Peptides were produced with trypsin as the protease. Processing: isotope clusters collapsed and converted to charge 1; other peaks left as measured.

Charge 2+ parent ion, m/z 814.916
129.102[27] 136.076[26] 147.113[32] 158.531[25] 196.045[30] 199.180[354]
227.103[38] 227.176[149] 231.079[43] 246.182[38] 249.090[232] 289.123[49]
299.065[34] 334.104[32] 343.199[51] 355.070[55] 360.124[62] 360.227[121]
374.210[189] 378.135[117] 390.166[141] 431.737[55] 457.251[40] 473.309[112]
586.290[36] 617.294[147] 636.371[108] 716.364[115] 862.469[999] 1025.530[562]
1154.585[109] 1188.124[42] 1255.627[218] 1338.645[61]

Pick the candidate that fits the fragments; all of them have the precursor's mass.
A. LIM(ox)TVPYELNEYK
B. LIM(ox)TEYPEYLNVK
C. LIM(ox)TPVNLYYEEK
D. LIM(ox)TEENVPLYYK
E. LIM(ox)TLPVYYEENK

Result: B, LIM(ox)TEYPEYLNVK. Tally of matched b and y ions: 5 for A, 12 for B, 5 for C, 6 for D and 5 for E.

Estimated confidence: 99%
Labelled peaks: y1 at 147.11 | y2 at 246.18 | y3 at 360.23 | y4 at 473.31 | y5 at 636.37 | y7 at 862.47 | y7++ at 431.74 | y8 at 1025.53 | y9 at 1154.59 | y10 at 1255.63 | b2 at 227.18 | b3 at 374.21 | y1-H2O at 129.10 | y3-NH3 at 343.20 | b4-H2O at 457.25 | b5-H2O at 586.29 | a2 at 199.18 | PE internal at 227.10 | M(ox)T-H2O internal at 231.08 | M(ox)T internal at 249.09 | M(ox)TE-H2O internal at 360.12 | M(ox)TE internal at 378.14 | EYP internal at 390.17 | PEYLN internal at 617.29 | PEYLNV internal at 716.36 | Imm-Y at 136.08